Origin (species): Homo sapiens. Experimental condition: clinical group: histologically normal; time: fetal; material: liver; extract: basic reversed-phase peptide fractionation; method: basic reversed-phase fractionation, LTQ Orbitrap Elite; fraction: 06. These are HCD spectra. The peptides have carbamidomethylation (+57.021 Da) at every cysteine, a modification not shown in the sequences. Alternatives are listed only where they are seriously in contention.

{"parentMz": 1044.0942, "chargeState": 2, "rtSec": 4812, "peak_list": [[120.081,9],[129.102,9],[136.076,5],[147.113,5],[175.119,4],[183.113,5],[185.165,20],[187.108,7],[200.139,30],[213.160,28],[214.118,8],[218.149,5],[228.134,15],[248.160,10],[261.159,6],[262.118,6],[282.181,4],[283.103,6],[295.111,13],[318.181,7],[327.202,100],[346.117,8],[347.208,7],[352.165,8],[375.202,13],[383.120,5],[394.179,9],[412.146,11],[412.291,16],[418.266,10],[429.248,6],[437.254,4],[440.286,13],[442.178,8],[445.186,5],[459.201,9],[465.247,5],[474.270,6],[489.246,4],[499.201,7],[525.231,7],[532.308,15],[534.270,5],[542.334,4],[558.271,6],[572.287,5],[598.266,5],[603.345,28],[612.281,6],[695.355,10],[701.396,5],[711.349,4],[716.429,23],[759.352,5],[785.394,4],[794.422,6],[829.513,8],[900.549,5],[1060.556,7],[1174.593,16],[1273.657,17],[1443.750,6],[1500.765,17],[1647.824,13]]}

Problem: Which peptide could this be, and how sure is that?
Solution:
- LVNIFGGIVNCAIIANGITK, firm

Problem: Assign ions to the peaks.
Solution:
* 327.202 = b3
* 200.139 = int NI-CO
* 213.160 = b2
* 603.345 = y6
* 716.429 = y7
* 185.165 = a2
* 412.291 = a4
* 532.308 = y5
* 228.134 = int NI
* 375.202 = int NIF
* 440.286 = b4
* 248.160 = y2
* 418.266 = y4
* 459.201 = int NCAI
* 120.081 = F immonium
* 129.102 = y1-H2O
* 346.117 = int NCA
* 214.118 = int VN
* 829.513 = y8
* 318.181 = int IFG
* 261.159 = int IF
* 474.270 = int VNIF
* 262.118 = int FGG
* 147.113 = y1
* 900.549 = y9
* 701.396 = b7
* 445.186 = int VNCA